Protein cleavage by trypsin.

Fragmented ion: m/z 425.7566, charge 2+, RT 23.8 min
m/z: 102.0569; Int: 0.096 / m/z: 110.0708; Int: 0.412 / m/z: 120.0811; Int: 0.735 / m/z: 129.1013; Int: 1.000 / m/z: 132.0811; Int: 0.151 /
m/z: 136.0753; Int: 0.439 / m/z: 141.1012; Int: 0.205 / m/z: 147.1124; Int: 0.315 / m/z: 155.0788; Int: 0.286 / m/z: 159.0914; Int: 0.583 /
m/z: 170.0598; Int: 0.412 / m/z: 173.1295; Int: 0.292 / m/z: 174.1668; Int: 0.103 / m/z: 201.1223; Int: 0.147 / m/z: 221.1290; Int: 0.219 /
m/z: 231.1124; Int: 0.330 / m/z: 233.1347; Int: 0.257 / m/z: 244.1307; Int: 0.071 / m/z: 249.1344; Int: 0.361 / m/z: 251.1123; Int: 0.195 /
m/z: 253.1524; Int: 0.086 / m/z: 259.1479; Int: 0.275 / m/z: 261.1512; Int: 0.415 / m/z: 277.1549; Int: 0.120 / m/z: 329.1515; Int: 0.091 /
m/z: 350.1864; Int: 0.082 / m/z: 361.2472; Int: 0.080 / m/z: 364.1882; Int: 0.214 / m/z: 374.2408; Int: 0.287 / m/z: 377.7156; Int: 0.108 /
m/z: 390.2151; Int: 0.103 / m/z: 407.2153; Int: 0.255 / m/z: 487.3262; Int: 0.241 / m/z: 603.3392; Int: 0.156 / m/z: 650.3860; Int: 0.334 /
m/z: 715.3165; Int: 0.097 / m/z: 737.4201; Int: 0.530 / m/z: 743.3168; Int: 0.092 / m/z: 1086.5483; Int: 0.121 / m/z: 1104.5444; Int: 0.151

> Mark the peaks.
129.1013 y1-H2O | 136.0753 immonium Y | 147.1124 y1 | 173.1295 a2 | 201.1223 b2 | 244.1307 y2-NH3 | 261.1512 y2 | 364.1882 b3 | 374.2408 y3 | 487.3262 y4 | 650.3860 y5 | 737.4201 y6

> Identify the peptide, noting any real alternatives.
LSYLLNK
Chance of being right: 99%

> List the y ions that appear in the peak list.
y1, y2, y3, y4, y5 and y6.

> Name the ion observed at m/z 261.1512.
Assignment for m/z 261.1512: y2, i.e. the last 2 residues (NK), charge 1+.

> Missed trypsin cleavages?
None.